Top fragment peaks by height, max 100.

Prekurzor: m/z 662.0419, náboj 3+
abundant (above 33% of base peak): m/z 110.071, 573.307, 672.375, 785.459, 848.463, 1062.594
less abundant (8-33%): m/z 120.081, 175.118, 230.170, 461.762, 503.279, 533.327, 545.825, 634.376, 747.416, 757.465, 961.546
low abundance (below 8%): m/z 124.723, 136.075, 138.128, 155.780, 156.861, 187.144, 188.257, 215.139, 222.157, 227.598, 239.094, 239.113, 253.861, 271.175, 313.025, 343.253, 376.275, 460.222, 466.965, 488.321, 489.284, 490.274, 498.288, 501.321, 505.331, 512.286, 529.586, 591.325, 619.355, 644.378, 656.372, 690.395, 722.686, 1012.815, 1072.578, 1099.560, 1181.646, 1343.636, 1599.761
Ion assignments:
y1+: 175.118
y4+: 488.321
y5+: 619.355
y6+: 690.395
y7+: 747.416
y8+: 848.463
y9+: 961.546
y10+: 1062.594
b1+: 343.253
b3+: 573.307
b4+: 672.375
b5+: 785.459
b6++: 461.762
b7++: 512.286
y2-NH3+: 271.175
y11-H2O+: 1181.646
y11-H2O++: 591.325
b7-H2O++: 503.279
a4+: 644.378
a5+: 757.465
int(TL-CO): 187.144
int(TL): 215.139
int(HT): 239.113
H immonium: 110.071
intact tag: 230.170
First choice: [+229.1629]-IDDVLHTLTGAMSLLR
Est. probability: 0.99
Calculated monoisotopic mass: 1983.1026 Da
Mass error: +0.6 ppm
Bond coverage: 12 of 15
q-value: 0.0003
Protein match: Afadin (Afdn, Q9QZQ1)
Location: 759-774
Species: Mus musculus

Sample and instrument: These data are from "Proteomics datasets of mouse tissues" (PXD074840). Sample: Mus musculus. Recorded for this sample: strain: C57BL/6N; sex: male and female mixed in TMT set. Cleavage enzyme: trypsin. For these measurements the instrument was Orbitrap Exploris 240 and fragmentation was done by HCD.